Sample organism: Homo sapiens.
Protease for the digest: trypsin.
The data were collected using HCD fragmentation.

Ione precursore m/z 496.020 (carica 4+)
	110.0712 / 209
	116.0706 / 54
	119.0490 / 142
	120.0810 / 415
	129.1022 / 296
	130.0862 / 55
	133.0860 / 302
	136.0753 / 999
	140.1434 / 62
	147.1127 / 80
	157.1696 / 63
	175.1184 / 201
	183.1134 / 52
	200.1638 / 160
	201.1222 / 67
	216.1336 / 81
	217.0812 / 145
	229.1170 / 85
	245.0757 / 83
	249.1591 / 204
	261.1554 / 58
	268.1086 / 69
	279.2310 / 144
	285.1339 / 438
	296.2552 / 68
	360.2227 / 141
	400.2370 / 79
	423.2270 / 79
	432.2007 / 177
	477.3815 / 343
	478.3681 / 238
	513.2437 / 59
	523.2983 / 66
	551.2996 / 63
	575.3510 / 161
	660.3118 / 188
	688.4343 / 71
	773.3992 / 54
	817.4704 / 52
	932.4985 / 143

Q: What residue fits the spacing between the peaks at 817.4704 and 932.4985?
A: Difference 115.0281, in line with aspartate (D) (residue mass 115.0269).

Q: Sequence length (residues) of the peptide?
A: The peptide is 17 residues long.

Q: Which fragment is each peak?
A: 136.0753 imm. Y | 285.1339 b2 | 120.0810 imm. F | 129.1022 y1-H2O | 110.0712 imm. H | 660.3118 b5 | 432.2007 b3 | 575.3510 y6 | 217.0812 int. DE-CO | 932.4985 y9 | 360.2227 y4 | 229.1170 int. ID | 245.0757 int. DE | 216.1336 int. SK | 147.1127 y1 | 400.2370 y8-H2O^2 | 688.4343 y7 | 201.1222 int. LS | 523.2983 y10^2 | 513.2437 int. HFID | 261.1554 y3 | 130.0862 y1-NH3 | 773.3992 b6 | 817.4704 y8 | 183.1134 int. LS-H2O

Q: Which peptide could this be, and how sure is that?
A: FHFIDIYLDELSKVGGK [fairly confident]